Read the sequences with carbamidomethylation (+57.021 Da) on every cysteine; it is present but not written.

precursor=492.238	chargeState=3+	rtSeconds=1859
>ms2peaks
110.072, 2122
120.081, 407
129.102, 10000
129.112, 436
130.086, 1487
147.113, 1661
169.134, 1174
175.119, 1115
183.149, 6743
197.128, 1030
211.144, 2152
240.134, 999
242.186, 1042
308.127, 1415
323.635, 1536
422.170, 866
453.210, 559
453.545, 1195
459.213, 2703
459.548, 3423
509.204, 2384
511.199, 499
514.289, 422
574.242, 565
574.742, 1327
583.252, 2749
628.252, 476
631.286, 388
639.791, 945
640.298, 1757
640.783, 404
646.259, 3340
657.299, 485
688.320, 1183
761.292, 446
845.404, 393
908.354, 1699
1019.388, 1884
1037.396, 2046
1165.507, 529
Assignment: VPLKEFDHSN(deam)CK
Posterior probability: 99%
Not ruled out: -
Mods: deamidation on N10
Formula: C64H99N17O21S
Observed mass: 1473.692 Da
Explained peaks:
- y1, 147.11
- y3, 422.17
- y4, 509.20
- y5, 646.26
- y5(2+), 323.64
- y6, 761.29
- y7, 908.35
- y8, 1037.40
- y9, 1165.51
- y9(2+), 583.25
- y10(2+), 639.79
- y11(2+), 688.32
- y11(3+), 459.21
- b2, 197.13
- y1-H2O, 129.10
- y1-NH3, 130.09
- y5-H2O, 628.25
- y8-H2O, 1019.39
- y9-H2O(2+), 574.24
- y9-NH3(2+), 574.74
- y10-NH3(2+), 631.29
- b4-NH3(2+), 211.14
- a2, 169.13
- internal LK, 242.19
- imm. H, 110.07
- imm. F, 120.08
- y11(3+) iso1, 459.55

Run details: The sample derives from Homo sapiens. Peptides were generated by digestion with trypsin. MS/MS fragmentation: HCD.